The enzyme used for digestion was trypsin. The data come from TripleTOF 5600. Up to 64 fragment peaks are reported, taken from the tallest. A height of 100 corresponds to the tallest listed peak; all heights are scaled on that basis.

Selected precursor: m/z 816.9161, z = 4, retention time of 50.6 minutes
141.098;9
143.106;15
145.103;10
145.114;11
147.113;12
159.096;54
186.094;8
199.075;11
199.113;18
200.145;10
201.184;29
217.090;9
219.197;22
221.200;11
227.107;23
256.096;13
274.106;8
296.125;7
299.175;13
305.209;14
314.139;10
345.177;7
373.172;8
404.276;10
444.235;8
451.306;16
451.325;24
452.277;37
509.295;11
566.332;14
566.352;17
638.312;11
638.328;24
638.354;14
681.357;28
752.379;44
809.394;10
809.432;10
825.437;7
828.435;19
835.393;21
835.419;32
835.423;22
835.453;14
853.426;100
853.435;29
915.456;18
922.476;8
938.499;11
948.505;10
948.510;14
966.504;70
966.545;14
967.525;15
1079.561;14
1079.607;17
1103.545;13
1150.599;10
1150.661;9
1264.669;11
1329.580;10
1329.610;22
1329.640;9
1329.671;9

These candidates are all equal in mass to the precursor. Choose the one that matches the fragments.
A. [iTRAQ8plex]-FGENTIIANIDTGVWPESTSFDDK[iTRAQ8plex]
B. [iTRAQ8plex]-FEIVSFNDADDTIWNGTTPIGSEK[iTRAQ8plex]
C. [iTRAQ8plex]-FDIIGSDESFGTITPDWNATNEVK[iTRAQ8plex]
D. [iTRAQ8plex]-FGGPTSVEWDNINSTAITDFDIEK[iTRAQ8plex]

It's A: [iTRAQ8plex]-FGENTIIANIDTGVWPESTSFDDK[iTRAQ8plex]. A count of matched b and y ions gives 15 for A, 2 for B, 3 for C and 5 for D.

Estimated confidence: near certain, 99%
Annotated peaks: 966.504 = b6, 752.379 = b4, 452.277 = b1, 853.435 = b5, 681.357 = y3, 451.325 = y1, 835.423 = b5-H2O, 828.435 = y4, 915.456 = y5, 1079.607 = b7, 566.352 = y2, 638.354 = b3, 948.510 = b6-H2O, 305.209 = whole tag, 1103.545 = y7, 509.295 = b2, 1264.669 = b9, 1150.661 = b8, 1329.640 = y9, 373.172 = DTGV internal, 825.437 = a5